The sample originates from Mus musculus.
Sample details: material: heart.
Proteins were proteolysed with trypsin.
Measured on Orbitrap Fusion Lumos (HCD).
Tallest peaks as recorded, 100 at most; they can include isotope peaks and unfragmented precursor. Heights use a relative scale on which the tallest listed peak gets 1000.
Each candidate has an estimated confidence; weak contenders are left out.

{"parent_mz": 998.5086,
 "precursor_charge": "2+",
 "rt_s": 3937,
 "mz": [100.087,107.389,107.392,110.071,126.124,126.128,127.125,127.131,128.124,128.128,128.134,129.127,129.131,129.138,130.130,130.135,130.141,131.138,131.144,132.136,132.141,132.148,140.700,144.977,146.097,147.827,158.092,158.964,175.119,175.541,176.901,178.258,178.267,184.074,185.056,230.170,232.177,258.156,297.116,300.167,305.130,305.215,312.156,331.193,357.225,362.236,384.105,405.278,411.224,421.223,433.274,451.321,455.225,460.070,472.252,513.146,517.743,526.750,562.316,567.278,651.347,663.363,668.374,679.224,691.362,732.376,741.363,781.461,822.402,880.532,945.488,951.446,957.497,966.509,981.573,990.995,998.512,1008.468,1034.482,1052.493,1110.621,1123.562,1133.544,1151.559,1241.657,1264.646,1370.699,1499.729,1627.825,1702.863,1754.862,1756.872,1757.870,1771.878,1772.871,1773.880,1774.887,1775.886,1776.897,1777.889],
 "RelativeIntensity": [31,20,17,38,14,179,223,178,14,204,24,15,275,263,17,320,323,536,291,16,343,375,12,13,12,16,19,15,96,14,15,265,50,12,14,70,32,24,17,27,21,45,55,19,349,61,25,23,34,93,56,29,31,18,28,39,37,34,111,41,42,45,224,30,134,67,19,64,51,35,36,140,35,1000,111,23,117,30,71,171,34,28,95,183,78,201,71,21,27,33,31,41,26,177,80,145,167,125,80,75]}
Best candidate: (+304.21)-GAEEMETVIPVDVM(+15.99)R - almost certain
Modified residues: a TMTpro tag on the N-terminus and oxidation on M14 | Calculated monoisotopic mass: 1994.9978 Da | Explained intensity: 77% | Species: Mus musculus | Measured neutral mass: 1995.003 Da
Peak labels: 126.124 reporter | 126.128 reporter | 127.125 reporter | 127.131 reporter | 128.124 reporter | 128.128 reporter | 128.134 reporter | 129.127 reporter | 129.131 reporter | 129.138 reporter | 130.130 reporter | 130.135 reporter | 130.141 reporter | 131.138 reporter | 131.144 reporter | 132.136 reporter | 132.141 reporter | 132.148 reporter | 158.092 y1-NH3 | 175.119 y1 | 258.156 y2-CH4SO | 305.130 y2-NH3 | 305.215 intact tag | 312.156 int. PVD | 357.225 y3-CH4SO | 362.236 b1 | 405.278 a2 | 411.224 int. PVDV | 421.223 y3 | 433.274 b2 | 472.252 y4-CH4SO | 562.316 b3 | 663.363 a4 | 668.374 y6-CH4SO | 691.362 b4 | 732.376 y6 | 781.461 y7-CH4SO | 822.402 b5 | 880.532 y8-CH4SO | 951.446 b6 | 966.509 prec-CH4SO²⁺ | 981.573 y9-CH4SO | 998.512 prec²⁺ | 1034.482 b7-H2O | 1052.493 b7 | 1110.621 y10-CH4SO | 1123.562 a8 | 1133.544 b8-H2O | 1151.559 b8 | 1241.657 y11-CH4SO | 1264.646 b9 | 1370.699 y12-CH4SO